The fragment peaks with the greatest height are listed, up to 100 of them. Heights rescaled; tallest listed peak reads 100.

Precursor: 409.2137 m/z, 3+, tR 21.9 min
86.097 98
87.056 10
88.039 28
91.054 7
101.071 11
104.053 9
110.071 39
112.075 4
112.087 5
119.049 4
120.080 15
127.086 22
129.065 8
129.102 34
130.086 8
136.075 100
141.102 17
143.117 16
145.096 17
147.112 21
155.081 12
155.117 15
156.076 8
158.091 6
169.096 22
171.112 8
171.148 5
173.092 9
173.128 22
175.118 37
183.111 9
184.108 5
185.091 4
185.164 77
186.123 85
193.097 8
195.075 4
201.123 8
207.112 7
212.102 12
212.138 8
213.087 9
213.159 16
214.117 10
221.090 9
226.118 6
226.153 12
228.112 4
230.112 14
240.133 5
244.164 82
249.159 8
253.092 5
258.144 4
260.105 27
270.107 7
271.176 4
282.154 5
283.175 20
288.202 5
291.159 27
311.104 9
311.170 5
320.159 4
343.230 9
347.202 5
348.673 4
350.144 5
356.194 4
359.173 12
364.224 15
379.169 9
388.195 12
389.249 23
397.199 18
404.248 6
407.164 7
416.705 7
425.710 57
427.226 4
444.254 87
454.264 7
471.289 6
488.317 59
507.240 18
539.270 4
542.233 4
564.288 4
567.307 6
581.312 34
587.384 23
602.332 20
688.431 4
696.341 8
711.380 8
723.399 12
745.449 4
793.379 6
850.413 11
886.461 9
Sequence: VLYGPDHPTAR, confident
Mods: none; Matched intensity: 50%; Bonds covered: 8 of 10; Taxon: Nitrospira moscoviensis
Ions assigned:
175.118: y1
347.202: y3
444.254: y4
581.312: y5
291.159: y5^2
696.341: y6
348.673: y6^2
397.199: y7^2
850.413: y8
425.710: y8^2
507.240: y9^2
213.159: b2
158.091: y1-NH3
427.226: y4-NH3
214.117: y4-NH3^2
564.288: y5-NH3
282.154: y5-H2O^2
388.195: y7-H2O^2
416.705: y8-H2O^2
185.164: a2
127.086: int(GP-CO)
145.096: int(TA-CO)
155.081: int(GP)
173.092: int(TA)
185.091: int(PD-CO)
193.097: int(YG-CO)
213.087: int(PD)
221.090: int(YG)
253.092: int(DH)
270.107: int(GPD)
350.144: int(PDH)
407.164: int(GPDH)
86.097: immonium L/I
88.039: immonium D
110.071: immonium H
112.087: immonium R-NH3
136.075: immonium Y

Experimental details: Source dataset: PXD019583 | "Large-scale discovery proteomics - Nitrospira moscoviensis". The sample was sourced from Nitrospira moscoviensis. Sample details: run type: fraction series; strain: M-1; genome: NZ_CP011801.1; material: cells; medium: NOB mineral salts medium with nitrite; setting: membrane bioreactor, steady state; extract: soluble protein fraction, high pH reversed-phase fractionated; fraction: high pH fraction 3. Enzyme: trypsin. These spectra were measured on Q Exactive.